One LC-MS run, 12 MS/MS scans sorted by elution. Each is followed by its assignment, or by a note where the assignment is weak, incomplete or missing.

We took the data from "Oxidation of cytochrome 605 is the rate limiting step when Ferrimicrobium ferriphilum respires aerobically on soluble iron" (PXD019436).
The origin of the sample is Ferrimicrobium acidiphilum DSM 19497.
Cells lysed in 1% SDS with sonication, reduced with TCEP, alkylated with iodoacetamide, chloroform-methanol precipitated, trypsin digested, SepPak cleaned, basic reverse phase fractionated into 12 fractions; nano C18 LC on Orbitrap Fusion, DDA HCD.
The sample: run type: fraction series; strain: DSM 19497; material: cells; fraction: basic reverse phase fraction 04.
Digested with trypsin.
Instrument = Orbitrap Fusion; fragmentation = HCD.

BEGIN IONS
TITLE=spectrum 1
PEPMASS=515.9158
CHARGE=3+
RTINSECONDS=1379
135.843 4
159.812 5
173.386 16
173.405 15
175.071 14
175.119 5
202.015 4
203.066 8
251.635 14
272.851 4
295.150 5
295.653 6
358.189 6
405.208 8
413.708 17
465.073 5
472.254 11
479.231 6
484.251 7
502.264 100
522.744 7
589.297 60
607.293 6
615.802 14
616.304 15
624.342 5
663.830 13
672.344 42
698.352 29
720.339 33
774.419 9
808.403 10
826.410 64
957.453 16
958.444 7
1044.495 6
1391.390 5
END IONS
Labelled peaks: 175.119 [y1 +R], 405.208 [y3 +TE], 502.264 [y4 +P], 251.635 [y4^2+], 589.297 [y5 +S], 295.150 [y5^2+], 720.339 [y6 +M], 615.802 [y10^2+], 672.344 [y11^2+ +L], 203.066 [b2 +DS], 472.254 [b4 +LR], 698.352 [b6 +PE], 826.410 [b7 +Q], 413.708 [b7^2+], 957.453 [b8 +M], 479.231 [b8^2+], 1044.495 [b9 +S], 522.744 [b9^2+], 484.251 [y4-18], 607.293 [y10-17^2+], 663.830 [y11-17^2+], 808.403 [b7-18], 175.071 [a2], 616.304 [y10^2+ 13C]
Proposed peptide: DSLRPEQMSPTER
Estimated confidence: very high, 99%

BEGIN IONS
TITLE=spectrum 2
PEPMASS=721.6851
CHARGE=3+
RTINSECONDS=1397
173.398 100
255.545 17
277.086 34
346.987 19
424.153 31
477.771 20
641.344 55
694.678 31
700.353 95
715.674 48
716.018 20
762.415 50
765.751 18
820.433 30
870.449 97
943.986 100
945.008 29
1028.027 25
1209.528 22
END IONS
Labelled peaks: 477.771 [y9^2+], 641.344 [y12^2+ +PTE], 762.415 [y15^2+ +GGK], 870.449 [y17^2+ +TD], 943.986 [y18^2+ +F], 277.086 [b2 +M(+15.99)E], 424.153 [b3 +F], 700.353 [prec-64^3+], 715.674 [prec-18^3+], 716.018 [prec-17^3+]
Proposed peptide: M(+15.99)EFTDGGKPTEPLKDTGPAR
Estimated confidence: high, 90%

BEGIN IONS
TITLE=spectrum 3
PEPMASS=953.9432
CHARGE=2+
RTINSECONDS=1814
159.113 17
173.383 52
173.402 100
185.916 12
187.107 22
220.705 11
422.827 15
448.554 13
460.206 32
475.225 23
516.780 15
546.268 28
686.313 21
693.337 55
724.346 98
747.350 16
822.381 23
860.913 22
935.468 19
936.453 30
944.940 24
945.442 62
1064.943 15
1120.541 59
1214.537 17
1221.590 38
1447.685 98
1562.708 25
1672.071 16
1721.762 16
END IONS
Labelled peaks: 475.225 [y4], 546.268 [y5 +A], 693.337 [y6 +F], 935.468 [y8 +EI], 1120.541 [y10 +GQ], 1221.590 [y11 +T], 1447.685 [y13 +PE], 724.346 [y13^2+], 1562.708 [y14 +D], 187.107 [b2 +SV], 460.206 [b5 +GTD], 1214.537 [b12], 159.113 [a2], 944.940 [prec-18^2+], 945.442 [prec-17^2+]
Proposed peptide: SVGTDPETGQEIFAQN(+0.98)GR
Estimated confidence: low, 55%
Runners-up: SVGTDPETGQEIFAQ(+0.98)NGR (low, 40%)

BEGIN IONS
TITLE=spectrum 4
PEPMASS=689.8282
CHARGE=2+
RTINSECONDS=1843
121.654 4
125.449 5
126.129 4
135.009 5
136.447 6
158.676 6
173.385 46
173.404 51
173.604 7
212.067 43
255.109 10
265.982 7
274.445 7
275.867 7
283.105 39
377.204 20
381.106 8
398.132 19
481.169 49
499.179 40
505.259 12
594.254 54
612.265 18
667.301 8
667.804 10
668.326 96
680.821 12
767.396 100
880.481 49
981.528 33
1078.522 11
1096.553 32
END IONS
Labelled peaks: 377.204 [y3 +TEK], 505.259 [y4 +Q], 668.326 [y5 +Y], 767.396 [y6 +V], 880.481 [y7 +L], 981.528 [y8 +T], 1096.553 [y9 +D], 212.067 [b2 +N(-17.03)N], 283.105 [b3 +A], 398.132 [b4 +D], 499.179 [b5 +T], 612.265 [b6 +L], 381.106 [b4-17], 481.169 [b5-18], 594.254 [b6-18], 255.109 [a3], 680.821 [prec-18^2+]
Proposed peptide: N(-17.03)NADTLVYQTEK
Estimated confidence: very low, 35%
Runners-up: NN(-17.03)ADTLVYQTEK (very low, 35%)

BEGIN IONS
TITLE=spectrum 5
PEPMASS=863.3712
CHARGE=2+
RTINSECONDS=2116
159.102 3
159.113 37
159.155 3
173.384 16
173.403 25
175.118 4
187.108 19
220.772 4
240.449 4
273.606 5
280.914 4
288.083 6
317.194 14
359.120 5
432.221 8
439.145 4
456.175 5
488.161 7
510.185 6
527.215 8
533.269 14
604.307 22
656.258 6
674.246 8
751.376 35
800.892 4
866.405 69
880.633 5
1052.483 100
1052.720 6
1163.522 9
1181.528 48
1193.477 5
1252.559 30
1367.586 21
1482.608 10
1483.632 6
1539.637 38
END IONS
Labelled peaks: 175.118 [y1 +R], 317.194 [y3 +AA], 432.221 [y4 +N(+0.98)], 533.269 [y5 +T], 604.307 [y6 +A], 751.376 [y7 +F], 866.405 [y8 +D], 1052.483 [y9 +W], 1181.528 [y10 +E], 1252.559 [y11 +A], 1367.586 [y12 +D], 1482.608 [y13 +D], 1539.637 [y14 +G], 187.108 [b2 +SV], 1193.477 [b11], 1163.522 [y10-18], 456.175 [b5-18], 527.215 [b6-18], 656.258 [b7-18], 159.113 [a2], 288.083 [GDD internal], 359.120 [GDDA internal]
Proposed peptide: SVGDDAEWDFATN(+0.98)AAR
Estimated confidence: very high, 99%

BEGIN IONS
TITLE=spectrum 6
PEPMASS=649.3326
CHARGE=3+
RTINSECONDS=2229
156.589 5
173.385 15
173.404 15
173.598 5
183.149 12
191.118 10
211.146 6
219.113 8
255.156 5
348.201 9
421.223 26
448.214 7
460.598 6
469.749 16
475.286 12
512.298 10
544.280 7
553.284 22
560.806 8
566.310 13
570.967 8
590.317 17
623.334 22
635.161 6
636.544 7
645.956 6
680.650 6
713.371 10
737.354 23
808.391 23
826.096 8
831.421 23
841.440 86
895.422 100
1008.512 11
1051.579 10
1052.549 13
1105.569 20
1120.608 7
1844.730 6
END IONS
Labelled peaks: 475.286 [y4], 590.317 [y5 +N(+0.98)], 737.354 [y6 +M(+15.99)], 808.391 [y7 +A], 895.422 [y8 +S], 448.214 [y8^2+], 1008.512 [y9 +L], 1105.569 [y10 +P], 553.284 [y10^2+], 219.113 [b2 +AF], 566.310 [b5 +PHI], 713.371 [b6 +F], 841.440 [b7 +Q], 421.223 [b7^2+], 469.749 [b8^2+ +P], 1051.579 [b9 +L], 831.421 [y8-64], 544.280 [y10-18^2+], 1120.608 [b10-18], 560.806 [b10-18^2+], 191.118 [a2], 183.149 [PL-28 internal], 211.146 [PL internal], 623.334 [PHIFQ internal]
Proposed peptide: AFPHIFQPLSAM(+15.99)N(+0.98)SQIK
Estimated confidence: high, 95%

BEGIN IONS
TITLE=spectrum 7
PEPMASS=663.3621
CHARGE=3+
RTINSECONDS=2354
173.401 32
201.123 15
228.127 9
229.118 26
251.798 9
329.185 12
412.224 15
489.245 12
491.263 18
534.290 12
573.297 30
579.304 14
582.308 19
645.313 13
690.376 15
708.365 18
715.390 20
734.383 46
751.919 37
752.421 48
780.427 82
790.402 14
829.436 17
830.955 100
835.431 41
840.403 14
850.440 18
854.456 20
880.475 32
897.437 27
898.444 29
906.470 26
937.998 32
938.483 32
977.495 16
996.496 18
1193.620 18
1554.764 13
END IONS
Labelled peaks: 715.390 [y5], 829.436 [y6 +N], 1193.620 [y9 +NHL], 751.919 [y12^2+ +PLV], 780.427 [y13^2+ +G], 830.955 [y14^2+ +T], 880.475 [y15^2+ +V], 937.998 [y16^2+ +D], 229.118 [b2 +LD], 201.123 [a2], 752.421 [y12^2+ 13C]
Proposed peptide: LDVTGPLVNHLNPLQW(+15.99)R
Estimated confidence: moderate, 65%
Runners-up: LDVTGPLVNHLNP(+15.99)LQWR (very low, 10%)

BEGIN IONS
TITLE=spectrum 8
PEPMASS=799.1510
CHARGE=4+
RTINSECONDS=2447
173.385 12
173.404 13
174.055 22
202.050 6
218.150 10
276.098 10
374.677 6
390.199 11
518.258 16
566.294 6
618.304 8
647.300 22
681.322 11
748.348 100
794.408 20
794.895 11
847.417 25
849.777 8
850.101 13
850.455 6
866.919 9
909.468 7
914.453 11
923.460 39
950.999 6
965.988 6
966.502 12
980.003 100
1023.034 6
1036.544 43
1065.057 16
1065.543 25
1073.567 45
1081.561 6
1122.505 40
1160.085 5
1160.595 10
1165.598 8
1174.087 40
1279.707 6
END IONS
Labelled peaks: 218.150 [y2 +AK], 390.199 [y4 +GD], 518.258 [y5 +Q], 647.300 [y6 +E], 748.348 [y7 +T], 374.677 [y7^2+], 847.417 [y8 +V], 1122.505 [y10 +GW(+31.99)], 618.304 [y11^2+ +L], 566.294 [b5], 681.322 [b6 +D], 794.408 [b7 +L], 794.895 [b15^2+], 866.919 [b17^2+ +GS], 923.460 [b18^2+ +L], 980.003 [b19^2+ +L], 1036.544 [b20^2+ +L], 1065.057 [b21^2+ +G], 1174.087 [b22^2+ +W(+31.99)], 914.453 [b18-18^2+], 276.098 [GW(+31.99) internal]
Proposed peptide: ISDIHDLPSATFGPHGSLLLGW(+31.99)VTEQGDAK
Estimated confidence: high, 90%

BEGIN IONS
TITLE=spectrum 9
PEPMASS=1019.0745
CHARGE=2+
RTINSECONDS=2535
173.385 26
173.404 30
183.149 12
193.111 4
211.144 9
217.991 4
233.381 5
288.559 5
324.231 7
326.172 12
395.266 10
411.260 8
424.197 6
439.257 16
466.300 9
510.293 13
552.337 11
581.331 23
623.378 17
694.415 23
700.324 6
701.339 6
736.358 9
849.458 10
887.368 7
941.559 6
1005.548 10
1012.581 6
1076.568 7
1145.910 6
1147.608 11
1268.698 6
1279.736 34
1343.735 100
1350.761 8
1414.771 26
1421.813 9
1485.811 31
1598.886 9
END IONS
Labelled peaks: 736.358 [y8], 849.458 [y9 +L], 1005.548 [y11 +GV], 1076.568 [y12 +A], 1147.608 [y13 +A], 1343.735 [y15 +PV], 1414.771 [y16 +A], 1485.811 [y17 +A], 1598.886 [y18 +I], 326.172 [b3 +IDP], 439.257 [b4 +I], 552.337 [b5 +I], 623.378 [b6 +A], 694.415 [b7 +A], 1012.581 [y12-64], 1279.736 [y15-64], 1421.813 [y17-64], 411.260 [a4], 183.149 [PI-28 internal], 211.144 [PI internal], 395.266 [PIIA internal], 466.300 [PIIAA internal]
Proposed peptide: IDPIIAAPVAAGVLGGSM(+15.99)LGAK
Estimated confidence: high, 90%

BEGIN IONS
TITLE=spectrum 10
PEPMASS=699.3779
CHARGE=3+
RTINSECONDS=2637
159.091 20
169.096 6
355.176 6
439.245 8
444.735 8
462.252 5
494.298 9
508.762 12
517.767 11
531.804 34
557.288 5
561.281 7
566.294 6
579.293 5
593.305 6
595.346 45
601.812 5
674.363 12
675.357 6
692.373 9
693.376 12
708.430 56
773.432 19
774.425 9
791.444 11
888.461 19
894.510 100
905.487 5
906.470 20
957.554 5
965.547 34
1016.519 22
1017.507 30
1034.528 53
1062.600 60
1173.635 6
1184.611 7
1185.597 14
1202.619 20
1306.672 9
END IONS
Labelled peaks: 494.298 [y4], 595.346 [y5 +T], 708.430 [y6 +I], 894.510 [y7 +W], 965.547 [y8 +A], 1062.600 [y9 +P], 531.804 [y9^2+], 579.293 [b5], 692.373 [b6 +L], 791.444 [b7 +V], 906.470 [b8 +D], 1034.528 [b9 +Q], 517.767 [b9^2+], 566.294 [b10^2+ +P], 1202.619 [b11 +A], 601.812 [b11^2+], 439.245 [y7-17^2+], 1173.635 [y10-17], 561.281 [b5-18], 674.363 [b6-18], 773.432 [b7-18], 888.461 [b8-18], 444.735 [b8-18^2+], 1016.519 [b9-18], 1017.507 [b9-17], 508.762 [b9-18^2+], 557.288 [b10-18^2+], 1184.611 [b11-18], 1185.597 [b11-17], 593.305 [b11-17^2+], 693.376 [prec-18^3+], 169.096 [PA internal], 355.176 [PAW internal], 159.091 [imm. W]
Proposed peptide: QALQ(+0.98)HLVDQPAWITSFLK
Estimated confidence: high, 90%

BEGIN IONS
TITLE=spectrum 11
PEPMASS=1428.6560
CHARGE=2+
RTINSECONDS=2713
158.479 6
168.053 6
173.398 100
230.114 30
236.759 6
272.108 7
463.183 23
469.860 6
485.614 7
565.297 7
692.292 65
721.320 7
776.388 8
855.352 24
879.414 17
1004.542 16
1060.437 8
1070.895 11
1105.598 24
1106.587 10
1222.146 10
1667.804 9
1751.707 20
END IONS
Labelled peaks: 230.114 [y2 +PN], 692.292 [y6], 855.352 [y7 +Y], 1751.707 [y17], 1004.542 [b9], 1105.598 [b10 +T], 1667.804 [b16], 463.183 [PSYD internal]
Proposed peptide: LLPPFATTYTPSYSGAGGGYYPSYDPN
Estimated confidence: low, 60%

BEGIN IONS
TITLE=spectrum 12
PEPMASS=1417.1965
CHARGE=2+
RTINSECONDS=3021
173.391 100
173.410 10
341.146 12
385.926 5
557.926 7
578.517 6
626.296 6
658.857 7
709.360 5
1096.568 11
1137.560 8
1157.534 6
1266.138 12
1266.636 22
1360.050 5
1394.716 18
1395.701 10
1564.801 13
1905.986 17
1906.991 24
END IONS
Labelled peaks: 1394.716 [y14], 1564.801 [y16 +GI], 1905.986 [y19 +PLM], 1266.138 [y26^2+], 1137.560 [b12], 341.146 [PGAD internal], 1266.636 [y26^2+ 13C], 1906.991 [y19 13C]
Proposed peptide: ATEPGADPSTPLMGIGLSFFTEGVGAGPR via the M+1 peak
Estimated confidence: low, 60%